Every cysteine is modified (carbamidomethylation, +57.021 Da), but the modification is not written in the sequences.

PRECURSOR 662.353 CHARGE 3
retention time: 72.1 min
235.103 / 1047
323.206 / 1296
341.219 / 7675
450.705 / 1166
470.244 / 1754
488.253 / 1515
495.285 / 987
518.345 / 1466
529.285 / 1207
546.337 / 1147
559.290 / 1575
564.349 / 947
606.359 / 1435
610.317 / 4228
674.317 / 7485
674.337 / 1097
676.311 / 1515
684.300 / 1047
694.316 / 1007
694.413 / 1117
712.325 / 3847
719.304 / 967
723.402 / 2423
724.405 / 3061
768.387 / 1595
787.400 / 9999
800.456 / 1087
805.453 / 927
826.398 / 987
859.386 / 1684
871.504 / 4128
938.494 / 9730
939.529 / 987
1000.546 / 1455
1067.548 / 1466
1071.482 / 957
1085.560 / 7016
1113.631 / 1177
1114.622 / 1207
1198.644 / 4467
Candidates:
1. IILSHSATDFLLDAM[+15.9949]PPK - 90%
Chemical formula: C90H145N21O27S | Calculated mass: 1984.0339 Da | Backbone bonds with an ion: 8 of 17 | Residues the ladder does not order: I1-H5, S6-D9, P16-K18
Identified fragments:
323.206 → y3-H2O
341.219 → y3
470.244 → y4-H2O
488.253 → y4
546.337 → b5-H2O
559.290 → y5
564.349 → b5
610.317 → y6-CH4SO
674.317 → y6
723.402 → y7-CH4SO
787.400 → y7
805.453 → b8-H2O
938.494 → b9
1067.548 → b10-H2O
1085.560 → b10
1198.644 → b11

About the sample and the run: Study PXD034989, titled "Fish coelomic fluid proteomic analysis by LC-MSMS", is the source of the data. The sample was digested using trypsin. The instrument used was timsTOF Pro.